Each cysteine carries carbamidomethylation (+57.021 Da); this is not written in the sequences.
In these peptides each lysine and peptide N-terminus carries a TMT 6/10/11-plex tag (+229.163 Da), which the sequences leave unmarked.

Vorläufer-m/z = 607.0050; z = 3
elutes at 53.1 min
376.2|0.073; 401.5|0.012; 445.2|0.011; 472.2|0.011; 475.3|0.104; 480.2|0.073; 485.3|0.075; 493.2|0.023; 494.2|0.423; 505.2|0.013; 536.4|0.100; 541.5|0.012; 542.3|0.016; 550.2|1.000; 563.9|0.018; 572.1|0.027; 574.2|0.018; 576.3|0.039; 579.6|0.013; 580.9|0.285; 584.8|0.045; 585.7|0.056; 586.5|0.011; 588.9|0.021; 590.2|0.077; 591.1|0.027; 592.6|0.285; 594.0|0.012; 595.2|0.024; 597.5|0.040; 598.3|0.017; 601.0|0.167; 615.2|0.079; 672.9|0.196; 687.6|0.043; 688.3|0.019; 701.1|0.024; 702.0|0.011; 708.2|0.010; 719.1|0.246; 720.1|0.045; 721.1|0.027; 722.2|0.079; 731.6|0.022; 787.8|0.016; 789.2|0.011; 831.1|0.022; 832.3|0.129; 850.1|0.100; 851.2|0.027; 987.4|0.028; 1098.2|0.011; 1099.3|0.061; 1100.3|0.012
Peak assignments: 376.2 is y1 +K, 475.3 is y2 +V, 590.2 is y3 +D, 719.1 is y4 +E, 832.3 is y5 +I, 550.2 is y7²⁺ +EH, 850.1 is b6, 987.4 is b7 +H, 494.2 is b7²⁺, 615.2 is b9²⁺ +IE, 672.9 is b10²⁺ +D, 722.2 is b11²⁺ +V, 601.0 is precursor-H2O³⁺, 591.1 is y3+i, 720.1 is y4+i, 851.2 is b6+i
What it could be:
* VSGFTEHIEDVK (99%)
Mods: only the fixed ones
Molecular formula: C76[13C]8H133N17[15N]2O25
Theoretical neutral mass: 1817.9929 Da
Error: +0.1 ppm
Intensity explained: 64%
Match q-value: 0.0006
Taxon: Mus musculus
Precursor neutral mass: 1817.993 Da

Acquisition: Sampled organism(s): Mus musculus. The digesting enzyme was trypsin. MS/MS fragmentation: CID. MS2 resolution: low (0.5 m/z tolerance).